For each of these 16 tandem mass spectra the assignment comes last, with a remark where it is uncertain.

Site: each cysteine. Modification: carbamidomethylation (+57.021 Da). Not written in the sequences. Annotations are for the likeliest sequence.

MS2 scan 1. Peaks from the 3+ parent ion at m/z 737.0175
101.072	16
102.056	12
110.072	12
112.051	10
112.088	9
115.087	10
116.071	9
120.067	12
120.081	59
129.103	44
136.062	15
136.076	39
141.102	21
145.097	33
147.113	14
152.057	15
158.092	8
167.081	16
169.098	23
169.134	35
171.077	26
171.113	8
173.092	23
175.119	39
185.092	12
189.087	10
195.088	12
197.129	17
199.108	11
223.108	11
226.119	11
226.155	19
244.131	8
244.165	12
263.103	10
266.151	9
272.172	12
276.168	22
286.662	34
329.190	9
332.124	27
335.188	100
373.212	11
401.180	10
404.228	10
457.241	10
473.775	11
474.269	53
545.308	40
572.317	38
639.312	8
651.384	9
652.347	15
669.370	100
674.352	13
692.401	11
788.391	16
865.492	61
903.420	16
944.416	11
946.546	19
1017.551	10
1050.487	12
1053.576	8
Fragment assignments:
* 101.072 = immonium Q
* 112.088 = immonium R-NH3
* 136.076 = immonium Y
* 158.092 = y1-NH3
* 175.119 = y1
* 266.151 = int. PAP
* 286.662 = y6^2+
* 335.188 = y7^2+
* 401.180 = b4-H3PO4
* 404.228 = y4
* 572.317 = y6
* 652.347 = y7-NH3
* 669.370 = y7
* 865.492 = y9
* 944.416 = b10-H3PO4
* 1053.576 = y11
ID: YS[Phospho]PAPSSGSQLSTPVPPAAASR at M+1, weak; or YSPAPS[Phospho]SGSQLSTPVPPAAASR at M+1, very weak; or YSPAPSSGS[Phospho]QLSTPVPPAAASR at M+1, very weak; or YSPAPSSGSQLS[Phospho]TPVPPAAASR at M+1, very weak
Localization is not certain.

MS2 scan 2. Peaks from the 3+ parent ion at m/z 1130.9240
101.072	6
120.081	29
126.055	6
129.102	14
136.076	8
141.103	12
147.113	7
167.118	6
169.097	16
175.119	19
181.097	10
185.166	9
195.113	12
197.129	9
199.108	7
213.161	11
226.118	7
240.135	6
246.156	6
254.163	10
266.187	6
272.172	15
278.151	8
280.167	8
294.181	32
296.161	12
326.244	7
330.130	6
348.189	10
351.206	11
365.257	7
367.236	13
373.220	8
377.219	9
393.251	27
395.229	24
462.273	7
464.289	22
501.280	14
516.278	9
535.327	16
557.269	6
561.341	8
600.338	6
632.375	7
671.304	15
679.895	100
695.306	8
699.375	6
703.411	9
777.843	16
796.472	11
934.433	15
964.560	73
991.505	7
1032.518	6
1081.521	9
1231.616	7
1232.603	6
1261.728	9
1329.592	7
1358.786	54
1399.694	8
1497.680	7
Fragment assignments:
* 141.103 = int. PA-CO
* 167.118 = int. PP-CO
* 169.097 = int. PA
* 175.119 = y1
* 181.097 = int. PT-H2O
* 195.113 = int. PP
* 197.129 = int. VP
* 199.108 = int. PT
* 240.135 = int. AAP
* 246.156 = y2
* 254.163 = b2
* 278.151 = int. PPT-H2O
* 294.181 = int. PPV
* 296.161 = int. PPT
* 367.236 = int. PVVA
* 393.251 = int. PPVV
* 395.229 = int. PTVP
* 462.273 = int. PAPPV
* 464.289 = int. PPVVA
* 501.280 = y5
* 535.327 = int. PPVVAA
* 557.269 = b5
* 561.341 = int. PAPPVV
* 600.338 = y6
* 671.304 = b6
* 679.895 = y14^2+
* 796.472 = y8
* 934.433 = b9-H3PO4
* 964.560 = y10
* 1231.616 = b12-H3PO4
* 1261.728 = y13
* 1329.592 = b12
* 1358.786 = y14
* 1399.694 = b14-H3PO4
* 1497.680 = b14
ID: RPSSENPPS[Phospho]PTVPAPPVVAAPPTVPAPVVPASAR at M+1, strong
Chemical formula: C149H242N41O47P
Monoisotopic mass: 3388.7544 Da
From protein: Glycosyltransferase 2-like domain-containing protein (NCU08226, Q7S3L7)
Protein positions: 40-73

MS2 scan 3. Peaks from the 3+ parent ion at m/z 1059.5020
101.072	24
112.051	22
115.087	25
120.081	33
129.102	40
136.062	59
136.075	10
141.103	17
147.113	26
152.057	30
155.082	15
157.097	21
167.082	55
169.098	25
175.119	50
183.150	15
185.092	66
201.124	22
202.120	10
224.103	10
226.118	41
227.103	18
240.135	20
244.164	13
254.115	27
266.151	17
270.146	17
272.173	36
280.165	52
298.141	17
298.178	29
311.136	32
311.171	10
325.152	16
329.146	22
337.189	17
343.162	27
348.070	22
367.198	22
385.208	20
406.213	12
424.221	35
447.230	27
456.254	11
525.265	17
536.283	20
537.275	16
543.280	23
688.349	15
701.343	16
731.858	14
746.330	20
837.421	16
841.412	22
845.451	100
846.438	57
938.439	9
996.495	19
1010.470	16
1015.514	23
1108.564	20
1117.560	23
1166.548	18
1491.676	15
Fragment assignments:
* 101.072 = immonium Q
* 175.119 = y1
* 224.103 = b3-H2O
* 280.165 = int. PSL-H2O
* 298.178 = int. PSL
* 311.136 = b4-H2O
* 329.146 = b4
* 343.162 = int. PSSA
* 385.208 = int. SPSL
* 424.221 = b5-H2O
* 447.230 = y4
* 543.280 = y5-NH3
* 746.330 = y14^2+
* 845.451 = y8
* 938.439 = y18^2+
* 1015.514 = y10-H3PO4
* 1491.676 = y14
ID: GSPSLSTSQPSSAISPLSPSGHTS[Phospho]PSTLSANR at M+1, weak; or GSPSLSTSQPSSAISPLSPSGHT[Phospho]SPSTLSANR at M+1, very weak
Localization is not certain.

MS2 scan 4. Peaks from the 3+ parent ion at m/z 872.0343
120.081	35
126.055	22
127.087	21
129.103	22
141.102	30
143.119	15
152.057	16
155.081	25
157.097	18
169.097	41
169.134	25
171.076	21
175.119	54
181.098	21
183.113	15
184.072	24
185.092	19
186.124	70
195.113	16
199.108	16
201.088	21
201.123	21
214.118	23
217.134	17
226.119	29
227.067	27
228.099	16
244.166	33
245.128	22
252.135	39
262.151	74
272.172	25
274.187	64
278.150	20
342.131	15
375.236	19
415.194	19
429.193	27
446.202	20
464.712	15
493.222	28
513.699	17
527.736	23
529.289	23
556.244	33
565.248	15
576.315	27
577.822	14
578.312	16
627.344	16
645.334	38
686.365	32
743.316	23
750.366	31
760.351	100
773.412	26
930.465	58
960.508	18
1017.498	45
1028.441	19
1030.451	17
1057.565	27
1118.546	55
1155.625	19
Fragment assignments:
* 120.081 = immonium F
* 157.097 = a2
* 175.119 = y1
* 185.092 = b2
* 226.119 = int. PAG
* 245.128 = y2-NH3
* 262.151 = y2
* 375.236 = y3
* 446.202 = b4
* 576.315 = y5
* 645.334 = y6-H3PO4
* 743.316 = y6
* 760.351 = y7-H3PO4
* 930.465 = y9-H3PO4
* 1017.498 = y10-H3PO4
* 1028.441 = y9
* 1118.546 = y11-H3PO4
ID: SPFNSSAS[Phospho]PAGSGAVTSGLDS[Phospho]SNLSR at M+1, weak; or SPFNSS[Phospho]ASPAGSGAVTSGLDS[Phospho]SNLSR at M+1, very weak; or SPFNS[Phospho]SASPAGSGAVTSGLDS[Phospho]SNLSR at M+1, very weak; or SPFNSSAS[Phospho]PAGSGAVTSGLDSS[Phospho]NLSR at M+1, very weak
Localization is not certain.
From protein: INSIG domain-containing protein (NCU07869, Q7SBU0)
Protein positions: 68-93

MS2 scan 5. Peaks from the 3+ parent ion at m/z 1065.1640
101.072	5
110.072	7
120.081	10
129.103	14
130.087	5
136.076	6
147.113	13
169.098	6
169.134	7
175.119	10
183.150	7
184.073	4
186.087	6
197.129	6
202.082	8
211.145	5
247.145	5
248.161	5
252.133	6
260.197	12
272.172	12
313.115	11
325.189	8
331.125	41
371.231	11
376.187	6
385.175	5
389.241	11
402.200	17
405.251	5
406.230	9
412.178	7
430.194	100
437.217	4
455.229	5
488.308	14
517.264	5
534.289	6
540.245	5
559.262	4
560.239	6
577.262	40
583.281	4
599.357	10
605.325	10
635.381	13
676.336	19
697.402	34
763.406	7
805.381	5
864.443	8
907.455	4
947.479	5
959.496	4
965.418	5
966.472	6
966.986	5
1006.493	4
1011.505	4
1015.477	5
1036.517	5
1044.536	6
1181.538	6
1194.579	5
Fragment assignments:
* 101.072 = immonium Q
* 120.081 = immonium F
* 129.103 = y1-H2O
* 130.087 = y1-NH3
* 147.113 = y1
* 248.161 = y2
* 406.230 = y4
* 437.217 = b6-H2O
* 455.229 = b6
* 517.264 = y5-NH3
* 534.289 = y5
* 583.281 = b7
* 605.325 = y6
* 763.406 = y8
* 864.443 = y9
* 1006.493 = y19^2+
* 1011.505 = y10
* 1181.538 = b15
* 1194.579 = y12-H3PO4
ID: GGGSPVQGGQGQGGGPPPLLMANS[Phospho]FTSAAQGTTK at M+1, strong
Chemical formula: C131H211N40O49PS
Monoisotopic mass: 3191.4707 Da
From protein: Phospholipid-binding protein (NCU02026, Q1K923)
Protein positions: 113-146

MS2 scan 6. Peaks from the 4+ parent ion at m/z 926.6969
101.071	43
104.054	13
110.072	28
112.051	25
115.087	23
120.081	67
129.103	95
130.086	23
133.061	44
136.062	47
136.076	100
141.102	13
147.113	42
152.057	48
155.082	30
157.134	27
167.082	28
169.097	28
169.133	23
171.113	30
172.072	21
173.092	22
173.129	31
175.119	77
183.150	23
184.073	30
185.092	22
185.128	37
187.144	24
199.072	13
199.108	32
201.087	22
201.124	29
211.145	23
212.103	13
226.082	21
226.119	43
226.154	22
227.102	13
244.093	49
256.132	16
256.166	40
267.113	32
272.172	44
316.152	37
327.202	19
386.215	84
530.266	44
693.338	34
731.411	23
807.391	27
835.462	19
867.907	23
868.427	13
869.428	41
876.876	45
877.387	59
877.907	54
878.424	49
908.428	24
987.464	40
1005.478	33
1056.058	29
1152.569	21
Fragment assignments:
* 101.071 = immonium Q
* 136.076 = immonium Y
* 169.097 = b3-NH3^2+
* 172.072 = int. GGG
* 175.119 = y1
* 212.103 = int. PGG
* 226.154 = b2
* 386.215 = y4
* 530.266 = y6
* 693.338 = y7
* 835.462 = b17^2+
* 908.428 = y9
* 987.464 = y10-H2O
* 1005.478 = y10
* 1056.058 = b23^2+
ID: KPQTPQGGAGLPGRPVQQAAGGGY[Phospho]GGGATPTNYGSPGGR at M+2, very weak; or KPQT[Phospho]PQGGAGLPGRPVQQAAGGGYGGGATPTNYGSPGGR at M+2, very weak; or KPQTPQGGAGLPGRPVQQAAGGGYGGGAT[Phospho]PTNYGSPGGR at M+2, very weak
Localization is not certain.

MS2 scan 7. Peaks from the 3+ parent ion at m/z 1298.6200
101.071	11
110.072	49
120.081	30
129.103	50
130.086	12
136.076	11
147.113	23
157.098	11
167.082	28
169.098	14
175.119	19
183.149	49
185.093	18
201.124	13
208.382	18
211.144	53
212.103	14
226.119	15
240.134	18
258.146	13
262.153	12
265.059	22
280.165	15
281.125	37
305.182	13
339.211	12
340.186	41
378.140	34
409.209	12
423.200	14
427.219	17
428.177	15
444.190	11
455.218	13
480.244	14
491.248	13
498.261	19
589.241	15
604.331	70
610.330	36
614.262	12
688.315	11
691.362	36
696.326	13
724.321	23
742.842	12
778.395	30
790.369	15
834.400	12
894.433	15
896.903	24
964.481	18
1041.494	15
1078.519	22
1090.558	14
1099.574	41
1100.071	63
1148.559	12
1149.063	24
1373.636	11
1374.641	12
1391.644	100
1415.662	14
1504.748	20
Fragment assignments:
* 110.072 = immonium H
* 120.081 = immonium F
* 129.103 = y1-H2O
* 130.086 = y1-NH3
* 136.076 = immonium Y
* 147.113 = y1
* 157.098 = int. PS-CO
* 167.082 = int. PS-H2O
* 183.149 = a2
* 185.093 = int. PS
* 201.124 = int. LS
* 211.144 = b2
* 212.103 = int. PN
* 240.134 = int. GLS-H2O
* 258.146 = int. GLS
* 265.059 = int. PS[Phospho]
* 280.165 = b3-H3PO4
* 340.186 = int. PLE
* 378.140 = b3
* 423.200 = int. VDHA
* 427.219 = int. PLES
* 428.177 = int. PSEN
* 455.218 = int. DPLE
* 589.241 = b5
* 604.331 = y6
* 614.262 = int. PSENW
* 691.362 = y7
* 696.326 = y13^2+
* 778.395 = y8
* 896.903 = b16^2+
* 964.481 = y9
* 1078.519 = y10
* 1149.063 = y22-H2O^2+
* 1373.636 = y13-H2O
* 1374.641 = y13-H2O 13C
* 1391.644 = y13
ID: IPS[Phospho]PNYFGLSVDHAVDPLESAVLPSENWSSPSSSVK at M+1, moderate; or IPSPNYFGLS[Phospho]VDHAVDPLESAVLPSENWSSPSSSVK at M+1, very weak
Localization is not certain.
From protein: protein-tyrosine-phosphatase (NCU05364, Q1K8L1)
Protein positions: 105-140

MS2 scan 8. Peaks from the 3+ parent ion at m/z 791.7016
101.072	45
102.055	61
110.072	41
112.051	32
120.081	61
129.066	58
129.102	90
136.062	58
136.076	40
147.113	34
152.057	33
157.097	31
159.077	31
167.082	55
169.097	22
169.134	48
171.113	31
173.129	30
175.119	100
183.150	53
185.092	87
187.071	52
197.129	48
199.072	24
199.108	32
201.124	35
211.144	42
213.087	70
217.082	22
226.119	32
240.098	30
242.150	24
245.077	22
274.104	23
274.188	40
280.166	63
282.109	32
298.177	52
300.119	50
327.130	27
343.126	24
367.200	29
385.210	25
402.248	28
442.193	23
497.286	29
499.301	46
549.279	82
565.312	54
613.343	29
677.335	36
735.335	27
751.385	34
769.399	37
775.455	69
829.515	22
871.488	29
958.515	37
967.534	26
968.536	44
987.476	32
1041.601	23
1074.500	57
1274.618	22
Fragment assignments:
* 101.072 = immonium Q
* 102.055 = immonium E
* 136.076 = immonium Y
* 175.119 = y1
* 274.104 = b3
* 274.188 = y2
* 343.126 = b4-H2O
* 402.248 = y3
* 442.193 = b5-H2O
* 565.312 = y4
* 775.455 = y6
* 958.515 = y8-H3PO4
ID: SGESVGTGEVPDSLNS[Phospho]PIYQVR at M+2, strong
Chemical formula: C97H156N27O40P
Monoisotopic mass: 2370.0741 Da
From protein: ZIP metal ion transporter (NCU00029, Q7RY76)
Protein positions: 284-305

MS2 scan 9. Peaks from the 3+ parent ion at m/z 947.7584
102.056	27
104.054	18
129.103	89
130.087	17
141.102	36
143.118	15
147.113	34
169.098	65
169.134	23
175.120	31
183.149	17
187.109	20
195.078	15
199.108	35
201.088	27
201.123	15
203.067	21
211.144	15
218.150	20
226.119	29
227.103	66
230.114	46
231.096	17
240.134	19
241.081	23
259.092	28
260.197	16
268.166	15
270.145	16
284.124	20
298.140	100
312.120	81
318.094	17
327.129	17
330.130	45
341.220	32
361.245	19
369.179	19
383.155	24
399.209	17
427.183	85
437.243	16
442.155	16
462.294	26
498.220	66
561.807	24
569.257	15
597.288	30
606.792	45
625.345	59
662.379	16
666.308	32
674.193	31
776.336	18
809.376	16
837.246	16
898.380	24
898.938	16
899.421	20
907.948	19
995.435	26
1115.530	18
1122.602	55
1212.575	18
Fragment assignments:
* 102.056 = a1
* 129.103 = y1-H2O
* 130.087 = y1-NH3
* 147.113 = y1
* 231.096 = a2
* 240.134 = int. AAP
* 241.081 = b2-H2O
* 259.092 = b2
* 260.197 = y2
* 268.166 = int. VAP
* 298.140 = int. PAE
* 312.120 = b3-H2O
* 330.130 = b3
* 361.245 = y3
* 369.179 = int. EAAP
* 383.155 = b4-H2O
* 427.183 = int. PAEE
* 462.294 = y4
* 498.220 = b5
* 569.257 = b6
* 597.288 = int. PAEEAV
* 662.379 = y6
* 898.380 = b9
ID: EEAAPAEEAVSVAPEAET[Phospho]TSEAETTLK at M+1, very weak; or EEAAPAEEAVSVAPEAETTS[Phospho]EAETTLK at M+1, very weak; or EEAAPAEEAVSVAPEAETT[Phospho]SEAETTLK at M+1, very weak
Localization is not certain.
From protein: AMP-activated protein kinase glycogen-binding domain-containing protein (NCU06247, Q7SBR0)
Protein positions: 328-354

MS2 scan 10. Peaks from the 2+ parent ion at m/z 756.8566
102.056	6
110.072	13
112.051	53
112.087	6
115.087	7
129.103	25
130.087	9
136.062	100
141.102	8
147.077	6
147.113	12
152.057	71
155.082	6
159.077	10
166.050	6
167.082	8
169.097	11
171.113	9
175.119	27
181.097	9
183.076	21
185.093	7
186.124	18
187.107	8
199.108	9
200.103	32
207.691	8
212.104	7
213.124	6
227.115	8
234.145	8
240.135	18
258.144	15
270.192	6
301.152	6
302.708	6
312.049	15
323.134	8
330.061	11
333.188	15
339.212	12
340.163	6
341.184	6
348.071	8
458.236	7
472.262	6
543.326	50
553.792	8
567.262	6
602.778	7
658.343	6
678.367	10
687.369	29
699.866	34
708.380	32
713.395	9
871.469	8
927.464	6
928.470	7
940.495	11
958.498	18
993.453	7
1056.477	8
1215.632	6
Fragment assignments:
* 112.087 = immonium R-NH3
* 175.119 = y1
* 183.076 = b2-NH3
* 200.103 = b2
* 240.135 = int. TGV-H2O
* 258.144 = int. TGV
* 301.152 = b3
* 333.188 = y3
* 340.163 = b4-H2O
* 543.326 = y5
* 713.395 = y7-H3PO4
* 871.469 = y9-H3PO4
* 958.498 = y10-H3PO4
* 1056.477 = y10
* 1215.632 = y13-H3PO4
ID: AQTGVSGTST[Phospho]PIGTR, weak; or AQTGVSGTS[Phospho]TPIGTR, very weak; or AQTGVSGT[Phospho]STPIGTR, very weak; or AQTGVS[Phospho]GTSTPIGTR, very weak
Localization is not certain.
From protein: Ribonucleoside-diphosphate reductase large chain (rnr-1, Q9UW15)
Protein positions: 798-812

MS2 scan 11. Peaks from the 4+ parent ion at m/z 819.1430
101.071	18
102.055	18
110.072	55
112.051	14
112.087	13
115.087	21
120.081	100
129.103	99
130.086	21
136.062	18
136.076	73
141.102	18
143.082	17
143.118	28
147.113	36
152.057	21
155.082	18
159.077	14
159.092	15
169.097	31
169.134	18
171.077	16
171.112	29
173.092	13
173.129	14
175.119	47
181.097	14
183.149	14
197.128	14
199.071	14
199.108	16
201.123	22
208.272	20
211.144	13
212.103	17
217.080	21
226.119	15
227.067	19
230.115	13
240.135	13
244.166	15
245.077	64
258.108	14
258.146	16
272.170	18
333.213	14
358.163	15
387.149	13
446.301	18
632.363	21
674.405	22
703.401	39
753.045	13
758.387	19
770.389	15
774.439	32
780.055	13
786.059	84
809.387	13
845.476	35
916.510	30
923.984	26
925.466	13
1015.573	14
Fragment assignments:
* 102.055 = immonium E
* 120.081 = immonium F
* 129.103 = y1-H2O
* 130.086 = y1-NH3
* 147.113 = y1
* 171.077 = b2-H3PO4
* 212.103 = int. SAA-H2O
* 230.115 = int. SAA
* 258.108 = b3-H3PO4
* 333.213 = y3
* 387.149 = b4-H3PO4
* 446.301 = y4
* 632.363 = y6
* 703.401 = y7
* 774.439 = y8
* 845.476 = y9
* 916.510 = y10
* 1015.573 = y11
ID: S[Phospho]TSESTPTPTTPAFAATATSAAGAVAAAAADLSVK at M+1, very weak; or STSEST[Phospho]PTPTTPAFAATATSAAGAVAAAAADLSVK at M+1, very weak; or STSESTPT[Phospho]PTTPAFAATATSAAGAVAAAAADLSVK at M+1, very weak; or ST[Phospho]SESTPTPTTPAFAATATSAAGAVAAAAADLSVK at M+1, very weak
Localization is not certain.

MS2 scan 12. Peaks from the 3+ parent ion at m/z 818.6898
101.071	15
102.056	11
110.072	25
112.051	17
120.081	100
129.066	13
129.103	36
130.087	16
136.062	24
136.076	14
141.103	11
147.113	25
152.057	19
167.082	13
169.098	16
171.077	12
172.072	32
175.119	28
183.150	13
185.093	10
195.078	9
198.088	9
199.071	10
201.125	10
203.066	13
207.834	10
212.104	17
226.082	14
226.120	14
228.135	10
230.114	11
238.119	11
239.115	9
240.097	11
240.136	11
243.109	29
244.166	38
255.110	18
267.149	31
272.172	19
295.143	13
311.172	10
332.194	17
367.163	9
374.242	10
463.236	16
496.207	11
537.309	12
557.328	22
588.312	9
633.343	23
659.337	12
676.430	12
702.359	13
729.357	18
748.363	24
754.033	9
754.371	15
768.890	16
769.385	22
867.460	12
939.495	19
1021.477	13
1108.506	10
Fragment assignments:
* 102.056 = immonium E
* 129.103 = y1-H2O
* 130.087 = y1-NH3
* 147.113 = y1
* 203.066 = b2
* 244.166 = y2
* 659.337 = y7
ID: SDVEENT[Phospho]VPASEEVEVSADAAPK at M+1, very weak; or SDVEENTVPAS[Phospho]EEVEVSADAAPK at M+1, very weak; or SDVEEN[Deamidated]T[Phospho]VPASEEVEVSADAAPK, very weak

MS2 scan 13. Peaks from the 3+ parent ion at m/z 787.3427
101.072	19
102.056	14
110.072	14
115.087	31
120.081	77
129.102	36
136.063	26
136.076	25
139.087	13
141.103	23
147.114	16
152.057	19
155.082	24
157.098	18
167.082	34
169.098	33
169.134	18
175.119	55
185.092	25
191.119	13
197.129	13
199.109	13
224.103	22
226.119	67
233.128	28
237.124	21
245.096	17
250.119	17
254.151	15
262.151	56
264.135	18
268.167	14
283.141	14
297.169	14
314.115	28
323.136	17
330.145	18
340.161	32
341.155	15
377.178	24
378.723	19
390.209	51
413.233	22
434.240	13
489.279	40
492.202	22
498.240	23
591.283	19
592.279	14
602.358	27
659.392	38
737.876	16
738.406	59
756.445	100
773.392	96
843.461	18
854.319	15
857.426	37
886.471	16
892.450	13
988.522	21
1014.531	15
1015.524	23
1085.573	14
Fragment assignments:
* 101.072 = immonium Q
* 136.076 = immonium Y
* 175.119 = y1
* 254.151 = b3-H3PO4
* 268.167 = int. PGL
* 283.141 = int. PAN
* 340.161 = int. PANG
* 378.723 = y7^2+
* 390.209 = y3
* 413.233 = y8-H3PO4^2+
* 489.279 = y4
* 498.240 = b5-H3PO4
* 592.279 = y10^2+
* 602.358 = y5
* 659.392 = y6
* 756.445 = y7
* 988.522 = y9-H3PO4
* 1085.573 = y10-H3PO4
ID: AIS[Phospho]PM[Oxidation]PSPANGGPYS[Phospho]PGLVSQR at M+1, moderate; or AISPM[Oxidation]PS[Phospho]PANGGPYS[Phospho]PGLVSQR at M+1, very weak
Localization is not certain.
From protein: Glucan synthesis regulatory protein (cot-2, P38678)
Protein positions: 76-97

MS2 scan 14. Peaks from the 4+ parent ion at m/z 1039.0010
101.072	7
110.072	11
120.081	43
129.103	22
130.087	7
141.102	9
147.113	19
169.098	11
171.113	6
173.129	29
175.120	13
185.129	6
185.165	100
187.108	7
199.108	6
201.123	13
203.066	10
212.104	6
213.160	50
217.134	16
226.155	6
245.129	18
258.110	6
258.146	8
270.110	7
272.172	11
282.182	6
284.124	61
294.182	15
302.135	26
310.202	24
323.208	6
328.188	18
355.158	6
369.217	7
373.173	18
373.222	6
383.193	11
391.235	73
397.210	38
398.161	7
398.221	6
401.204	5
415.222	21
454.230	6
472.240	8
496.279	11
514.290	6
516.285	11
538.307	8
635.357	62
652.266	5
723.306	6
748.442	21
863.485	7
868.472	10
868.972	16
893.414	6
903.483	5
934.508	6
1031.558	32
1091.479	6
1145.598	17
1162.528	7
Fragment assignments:
* 101.072 = immonium Q
* 110.072 = immonium H
* 120.081 = immonium F
* 129.103 = y1-H2O
* 130.087 = y1-NH3
* 141.102 = int. AP-CO
* 147.113 = y1
* 169.098 = int. AP
* 171.113 = int. VA
* 185.165 = a2
* 187.108 = int. SV
* 203.066 = int. DS
* 212.104 = int. NP
* 213.160 = b2
* 217.134 = int. PF-CO
* 245.129 = int. PF
* 258.110 = int. QE
* 258.146 = int. SVA
* 270.110 = int. PGD
* 284.124 = int. PAD
* 294.182 = y2
* 302.135 = int. VDS
* 328.188 = b3
* 373.173 = int. DSVA
* 373.222 = y3-H2O
* 391.235 = y3
* 397.210 = b4-H2O
* 401.204 = int. VDSV
* 415.222 = b4
* 496.279 = b5-H2O
* 514.290 = b5
* 516.285 = y9^2+
* 538.307 = y4
* 635.357 = y5
* 748.442 = y6
* 934.508 = y8
* 1031.558 = y9
* 1091.479 = b22^2+
* 1145.598 = y10
ID: IVDSVAPGDSASHAGIES[Phospho]PSHSQLGGIQEVNPADIPFPFK at M+2, weak; or IVDSVAPGDS[Phospho]ASHAGIESPSHSQLGGIQEVNPADIPFPFK at M+2, very weak; or IVDSVAPGDSASHAGIESPS[Phospho]HSQLGGIQEVNPADIPFPFK at M+2, very weak; or IVDSVAPGDSAS[Phospho]HAGIESPSHSQLGGIQEVNPADIPFPFK at M+2, very weak
Localization is not certain.

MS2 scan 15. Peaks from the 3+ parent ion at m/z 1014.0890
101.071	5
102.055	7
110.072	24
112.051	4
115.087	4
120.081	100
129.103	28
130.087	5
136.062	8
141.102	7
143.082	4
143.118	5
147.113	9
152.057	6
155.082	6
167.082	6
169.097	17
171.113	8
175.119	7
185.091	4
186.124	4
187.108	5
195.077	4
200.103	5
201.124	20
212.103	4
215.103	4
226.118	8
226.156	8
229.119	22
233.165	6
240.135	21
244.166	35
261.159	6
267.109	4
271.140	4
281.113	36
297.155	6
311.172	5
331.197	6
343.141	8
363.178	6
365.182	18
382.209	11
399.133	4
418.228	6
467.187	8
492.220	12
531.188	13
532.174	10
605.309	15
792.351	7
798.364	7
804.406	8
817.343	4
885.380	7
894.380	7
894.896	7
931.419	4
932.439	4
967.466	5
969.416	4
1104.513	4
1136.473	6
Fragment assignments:
* 101.071 = a1
* 102.055 = immonium E
* 110.072 = immonium H
* 129.103 = y1-H2O
* 130.087 = y1-NH3
* 147.113 = y1
* 226.118 = int. PGA
* 226.156 = y2-H2O
* 244.166 = y2
* 331.197 = y3
* 363.178 = int. PGAH
* 418.228 = y4
* 492.220 = int. PGAHE
* 531.188 = b5-H2O
* 532.174 = b5-NH3
* 804.406 = y8
* 817.343 = y15-H3PO4^2+
* 894.380 = y17-H3PO4^2+
* 967.466 = y9
* 1104.513 = y10
* 1136.473 = b11-NH3
ID: QGTM[Oxidation]DPGAHELPGS[Phospho]DTEDHYSDAISSPK at M+2, weak; or QGTM[Oxidation]DPGAHELPGSDT[Phospho]EDHYSDAISSPK at M+2, very weak
Localization is not certain.
From protein: Uncharacterized protein (NCU02809, Q7SEK5)
Protein positions: 14-41

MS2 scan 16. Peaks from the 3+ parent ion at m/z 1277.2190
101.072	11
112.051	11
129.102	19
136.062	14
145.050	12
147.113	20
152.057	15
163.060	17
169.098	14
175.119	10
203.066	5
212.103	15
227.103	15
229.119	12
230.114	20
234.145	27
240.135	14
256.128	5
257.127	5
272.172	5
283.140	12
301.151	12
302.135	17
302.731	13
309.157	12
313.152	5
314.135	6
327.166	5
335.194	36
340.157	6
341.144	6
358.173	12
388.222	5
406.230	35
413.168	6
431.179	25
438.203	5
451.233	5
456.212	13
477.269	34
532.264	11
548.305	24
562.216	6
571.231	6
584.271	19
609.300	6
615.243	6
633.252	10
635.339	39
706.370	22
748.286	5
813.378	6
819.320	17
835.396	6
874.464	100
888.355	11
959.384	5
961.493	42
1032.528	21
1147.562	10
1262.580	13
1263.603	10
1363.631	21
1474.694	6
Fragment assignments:
* 101.072 = immonium Q
* 129.102 = y1-H2O
* 147.113 = y1
* 169.098 = int. PA
* 203.066 = b2
* 212.103 = int. QT-H2O
* 227.103 = int. PE
* 229.119 = int. VE
* 230.114 = int. QT
* 234.145 = y2
* 240.135 = int. PAA
* 256.128 = int. ASP
* 257.127 = int. QQ
* 283.140 = int. AQT-H2O
* 301.151 = int. AQT
* 302.135 = b3
* 314.135 = int. PES
* 327.166 = int. ASPA
* 335.194 = y3
* 358.173 = int. QTQ
* 388.222 = y4-H2O
* 406.230 = y4
* 413.168 = b4-H2O
* 431.179 = b4
* 456.212 = int. PESAA
* 477.269 = y5
* 548.305 = y6
* 562.216 = b5
* 584.271 = int. PESAAQ
* 615.243 = b6-H2O
* 633.252 = b6
* 635.339 = y7
* 706.370 = y8
* 748.286 = b7
* 819.320 = b8
* 874.464 = y10
* 888.355 = b9-H2O
* 959.384 = b10-H2O
* 961.493 = y11
* 1032.528 = y12
* 1147.562 = y13
* 1262.580 = y14
* 1363.631 = y15
* 1474.694 = y16-NH3
ID: SDVEMADASAAQT[Phospho]PAPESAAQTQQTDDASPAASAAATSK at M+1, moderate; or SDVEMADAS[Phospho]AAQTPAPESAAQTQQTDDASPAASAAATSK at M+1, very weak; or SDVEMADASAAQTPAPESAAQT[Phospho]QQTDDASPAASAAATSK at M+1, very weak
Localization is not certain.
From protein: PWWP domain-containing protein (crf4-3, Q7SH45)
Protein positions: 103-141

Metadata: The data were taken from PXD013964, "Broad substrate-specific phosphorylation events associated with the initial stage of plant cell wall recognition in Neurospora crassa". The analysed material came from Neurospora crassa. The protease used was trypsin. Instrument = Q Exactive.